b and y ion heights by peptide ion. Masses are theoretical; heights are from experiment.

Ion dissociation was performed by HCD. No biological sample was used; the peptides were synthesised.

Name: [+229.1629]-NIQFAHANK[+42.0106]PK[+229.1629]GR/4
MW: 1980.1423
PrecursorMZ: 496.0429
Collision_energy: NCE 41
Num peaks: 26
175.1190 12 y1
232.1404 4 y2
343.7292 16 y4++
344.2131 78 b1
393.5700 25 y8+++
417.2491 3 y9+++
428.7820 10 y5++
457.2972 68 b2
466.2719 1 y10+++
470.7637 6 b6++
485.8034 34 y6++
506.2823 2 b7++
521.3220 100 y7++
563.3038 3 b8++
585.3558 92 b3
589.8514 58 y8++
625.3700 24 y9++
648.3565 2 b9++
686.4510 12 y4
698.9042 11 y10++
732.4242 30 b4
762.9335 2 y11++
803.4613 22 b5
856.5566 3 y5
970.5995 5 y6
1041.6366 7 y7

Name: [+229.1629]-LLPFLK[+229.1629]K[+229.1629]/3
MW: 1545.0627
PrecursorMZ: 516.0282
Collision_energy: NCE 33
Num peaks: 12
343.2543 30 b1
367.2704 2 y2++
376.2757 8 y1
423.8125 4 y3++
456.3383 32 b2
497.3467 5 y4++
545.8730 100 y5++
585.9044 7 b6++
602.4151 42 y6++
700.4595 3 b4
733.5336 2 y2
1090.7389 3 y5

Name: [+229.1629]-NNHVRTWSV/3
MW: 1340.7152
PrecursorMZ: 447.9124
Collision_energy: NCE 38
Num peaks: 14
118.0863 45 y1
205.1183 27 y2
298.1611 30 b3++
344.2131 41 b1
347.6953 9 b4++
425.7459 37 b5++
458.2561 100 b2
476.2697 22 b6++
569.3094 11 b7++
595.3150 38 b3
612.8254 6 b8++
648.3464 37 y5
694.3834 11 b4
747.4148 15 y6

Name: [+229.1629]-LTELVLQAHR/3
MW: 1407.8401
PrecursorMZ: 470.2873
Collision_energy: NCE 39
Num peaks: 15
156.5926 2 y2++
175.1190 30 y1
192.1111 1 y3++
312.1779 10 y2
312.6824 4 y5++
343.2543 12 b1
383.2150 30 y3
444.3019 14 b2
511.2736 42 y4
573.3445 100 b3
624.3576 45 y5
686.4286 62 b4
723.4260 8 y6
785.4970 18 b5
898.5811 1 b6

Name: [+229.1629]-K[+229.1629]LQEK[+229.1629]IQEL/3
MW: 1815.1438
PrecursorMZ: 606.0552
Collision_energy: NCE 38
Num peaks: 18
132.1019 27 y1
261.1445 8 y2
294.2177 100 b1++
350.7597 62 b2++
389.2031 15 y3
414.7890 92 b3++
479.3103 81 b4++
587.4281 31 b1
657.9393 69 b5++
714.4813 42 b6++
778.5106 27 b7++
828.5707 12 b3
843.0319 12 b8++
859.5450 31 y5
957.6133 12 b4
988.5876 27 y6
1116.6462 23 y7
1229.7302 19 y8

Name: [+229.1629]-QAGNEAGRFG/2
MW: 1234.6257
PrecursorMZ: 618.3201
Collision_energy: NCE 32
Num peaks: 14
223.1077 15 y2
358.2288 6 b1
429.2659 8 b2
486.2874 7 b3
507.2674 100 y5
580.8041 8 b9++
600.3303 13 b4
636.3100 2 y6
729.3729 54 b5
750.3529 3 y7
800.4100 20 b6
807.3744 12 y8
857.4315 16 b7
878.4115 7 y9

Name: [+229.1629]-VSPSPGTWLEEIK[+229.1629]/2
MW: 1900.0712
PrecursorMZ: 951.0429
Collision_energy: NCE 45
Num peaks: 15
329.2386 100 b1
376.2757 65 y1
416.2707 69 b2
489.3598 32 y2
513.3234 3 b3
600.3555 26 b4
618.4024 16 y3
747.4450 18 y4
754.4297 8 b6
855.4774 11 b7
860.5291 10 y5
1041.5566 4 b8
1046.6084 4 y6
1154.6407 2 b9
1301.7302 3 y9

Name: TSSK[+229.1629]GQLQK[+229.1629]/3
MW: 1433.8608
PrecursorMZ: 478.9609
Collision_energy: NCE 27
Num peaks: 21
189.0870 12 b2
252.6708 6 y2++
309.2128 18 y3++
317.1921 5 b4++
345.7028 4 b5++
373.2421 3 y4++
376.2757 60 y1
401.7528 2 y5++
409.7321 22 b6++
466.2741 20 b7++
504.3343 100 y2
530.3034 5 b8++
580.3818 13 y6++
617.4184 76 y3
623.8978 25 y7++
633.3769 14 b4
667.4138 4 y8++
690.3984 8 b5
745.4769 3 y4
802.4984 8 y5
818.4570 11 b6